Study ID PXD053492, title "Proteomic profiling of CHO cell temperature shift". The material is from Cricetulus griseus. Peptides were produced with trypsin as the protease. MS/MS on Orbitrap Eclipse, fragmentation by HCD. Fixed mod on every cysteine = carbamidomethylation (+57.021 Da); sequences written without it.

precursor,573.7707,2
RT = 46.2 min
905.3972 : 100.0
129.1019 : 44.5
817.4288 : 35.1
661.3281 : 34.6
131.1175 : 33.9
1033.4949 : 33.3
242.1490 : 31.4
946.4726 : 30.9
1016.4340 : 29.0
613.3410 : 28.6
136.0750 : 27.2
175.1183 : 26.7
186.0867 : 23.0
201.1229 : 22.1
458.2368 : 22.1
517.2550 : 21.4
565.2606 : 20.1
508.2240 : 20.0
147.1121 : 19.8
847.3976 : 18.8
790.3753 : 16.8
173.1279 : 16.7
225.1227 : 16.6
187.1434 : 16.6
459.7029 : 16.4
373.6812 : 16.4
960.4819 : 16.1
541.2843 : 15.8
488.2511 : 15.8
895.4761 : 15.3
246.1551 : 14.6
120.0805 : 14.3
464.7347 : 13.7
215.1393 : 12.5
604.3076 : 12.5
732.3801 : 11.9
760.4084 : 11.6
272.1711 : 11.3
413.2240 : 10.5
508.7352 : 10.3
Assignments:
- y1 +K, 147.1121
- y5, 604.3076
- y6 +G, 661.3281
- y7 +E, 790.3753
- y8 +D, 905.3972
- b2 +LQ, 242.1490
- y1-H2O, 129.1019
- y9-NH3, 1016.4340
- y9-H2O++, 508.2240
- b2-NH3, 225.1227
- prec-NH3++, 565.2606
Suggested sequence: LQDEGPSSWK
Assignment confidence: very high
Calculated monoisotopic mass: 1145.5353 Da
Mass error: -7.4 ppm
Backbone bonds with an ion: 5 of 9
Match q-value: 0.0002
Protein match: Acetyl-coenzyme A transporter 1 (Slc33a1, G3H231)
Location: 536-545
Species: Cricetulus griseus
Precursor neutral mass: 1145.527 Da
Order taken from the database: L1-Q2, P6-W9
Looks chimeric with: LSEGFSIHTR (2+), giving y1 175.1183, b2 201.1229, y3 413.2240, y5 613.3410, y6 760.4084, y7 817.4288, y8 946.4726